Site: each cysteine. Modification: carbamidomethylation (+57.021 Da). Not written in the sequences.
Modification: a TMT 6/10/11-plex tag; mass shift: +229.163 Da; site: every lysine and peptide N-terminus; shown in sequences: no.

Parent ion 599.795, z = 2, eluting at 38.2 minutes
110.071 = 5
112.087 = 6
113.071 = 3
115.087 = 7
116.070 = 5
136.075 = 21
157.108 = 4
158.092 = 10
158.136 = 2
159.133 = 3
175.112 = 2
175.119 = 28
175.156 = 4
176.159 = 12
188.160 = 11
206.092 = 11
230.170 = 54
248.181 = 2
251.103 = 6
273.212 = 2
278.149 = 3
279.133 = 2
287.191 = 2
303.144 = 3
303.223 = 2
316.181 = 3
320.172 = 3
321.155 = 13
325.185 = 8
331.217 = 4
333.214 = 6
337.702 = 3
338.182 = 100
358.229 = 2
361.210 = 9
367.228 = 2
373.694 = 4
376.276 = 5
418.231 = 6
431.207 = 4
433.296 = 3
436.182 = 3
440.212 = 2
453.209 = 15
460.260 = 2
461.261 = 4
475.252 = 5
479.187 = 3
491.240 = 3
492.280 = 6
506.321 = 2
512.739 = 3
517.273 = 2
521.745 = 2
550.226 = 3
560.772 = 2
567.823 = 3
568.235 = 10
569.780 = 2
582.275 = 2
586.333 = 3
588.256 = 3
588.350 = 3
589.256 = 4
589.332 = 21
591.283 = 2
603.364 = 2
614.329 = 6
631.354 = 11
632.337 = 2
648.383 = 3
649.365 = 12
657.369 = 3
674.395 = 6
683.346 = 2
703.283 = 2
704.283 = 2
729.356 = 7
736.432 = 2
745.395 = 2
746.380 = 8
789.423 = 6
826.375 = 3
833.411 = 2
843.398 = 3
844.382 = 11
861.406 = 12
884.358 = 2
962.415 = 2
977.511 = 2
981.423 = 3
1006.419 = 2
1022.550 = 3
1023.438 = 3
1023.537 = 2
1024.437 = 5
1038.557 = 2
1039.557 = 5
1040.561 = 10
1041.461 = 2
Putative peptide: MGGRN(deam)DYR - 99%
PTMs: deamidation on N5; Monoisotopic mass: 1197.5763 Da; Matched intensity: 58%; Observed mass: 1197.575 Da
Annotation: immonium R-NH3 at 112.087, immonium Y at 136.075, y1-H2O at 157.108, y1-NH3 at 158.092, y1 at 175.119, whole tag at 230.170, b4^2 at 316.181, y2-H2O at 320.172, y2-NH3 at 321.155, a1 at 333.214, y2 at 338.182, b1 at 361.210, b5^2 at 373.694, b2 at 418.231, b6^2 at 431.207, y3-NH3 at 436.182, y3 at 453.209, b3 at 475.252, b7^2 at 512.739, y4-H2O at 550.226, y4 at 568.235, prec-NH3^2 at 591.283, b4-NH3 at 614.329, b4 at 631.354, b5-NH3 at 729.356, b5 at 746.380, a6 at 833.411, b6-H2O at 843.398, b6-NH3 at 844.382, b6 at 861.406

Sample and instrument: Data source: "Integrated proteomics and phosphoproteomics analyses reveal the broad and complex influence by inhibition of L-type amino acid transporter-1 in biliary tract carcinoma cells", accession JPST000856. Material from Homo sapiens was analysed. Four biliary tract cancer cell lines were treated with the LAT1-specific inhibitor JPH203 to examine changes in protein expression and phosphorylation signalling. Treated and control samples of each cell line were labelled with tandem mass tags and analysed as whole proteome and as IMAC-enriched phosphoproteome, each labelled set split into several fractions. Sample conditions: strain: KKU-100; material: biliary tract cancer cells; extract: whole proteome. For digestion, trypsin was used. The measurements were made on Q Exactive.